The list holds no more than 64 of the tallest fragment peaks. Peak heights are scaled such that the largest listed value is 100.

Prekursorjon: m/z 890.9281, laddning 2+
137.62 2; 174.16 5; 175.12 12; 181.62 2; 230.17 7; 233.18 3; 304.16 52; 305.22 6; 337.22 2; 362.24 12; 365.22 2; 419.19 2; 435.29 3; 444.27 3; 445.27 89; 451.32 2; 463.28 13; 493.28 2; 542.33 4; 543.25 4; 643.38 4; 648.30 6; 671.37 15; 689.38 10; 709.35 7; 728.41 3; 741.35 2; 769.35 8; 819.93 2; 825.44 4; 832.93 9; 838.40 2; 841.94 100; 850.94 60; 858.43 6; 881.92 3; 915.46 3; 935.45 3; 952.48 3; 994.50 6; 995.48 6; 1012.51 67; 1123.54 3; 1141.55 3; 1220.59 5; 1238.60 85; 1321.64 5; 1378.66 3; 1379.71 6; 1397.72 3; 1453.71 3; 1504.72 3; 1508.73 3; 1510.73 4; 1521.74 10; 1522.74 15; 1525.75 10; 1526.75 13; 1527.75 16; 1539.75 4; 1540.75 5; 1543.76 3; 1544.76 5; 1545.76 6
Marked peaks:
mz,ion
841.94,precursor-H3PO4²⁺
445.27,b2-H3PO4
1238.60,y12
1012.51,y10
304.16,y2
671.37,b4-H3PO4
362.24,b1
175.12,y1
769.35,b4
305.22,cleaved tag
648.30,y6
995.48,y10-NH3
858.43,y8
994.50,y10-H2O
1379.71,b12-H3PO4
1220.59,y12-H2O
1321.64,y13-H3PO4
825.44,b6-H3PO4
543.25,b2
542.33,b3-H3PO4
1123.54,y11-H2O
881.92,precursor-H2O²⁺
915.46,y9
1141.55,y11
493.28,internal PGPLGA
741.35,a4
419.19,y3
365.22,internal PGPL
Shortlist:
1. (+304.21)-GT(+79.97)PEPGPLGATDER (99%)
Mods: a TMTpro tag on the N-terminus and phosphorylation on T2 | Calculated monoisotopic mass: 1779.8365 Da | Mass error: +2.9 ppm | Neutral mass: 1779.842 Da | Order not shown by the fragments: P7-L8, G9-T11

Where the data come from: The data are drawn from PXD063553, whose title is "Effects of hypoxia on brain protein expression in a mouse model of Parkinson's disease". The sample comes from Mus musculus. Recorded for this sample: strain: C57BL/6J; material: substantia nigra; extract: phosphopeptide enrichment (Fe-NTA); method: TMTpro multiplex, Orbitrap LC-MS/MS; mixed conditions: alpha-synuclein monomer or preformed fibril injection, normoxia (21% oxygen) or hypoxia (11% oxygen). Enzymatic digestion was performed using trypsin. MS/MS fragmentation: HCD.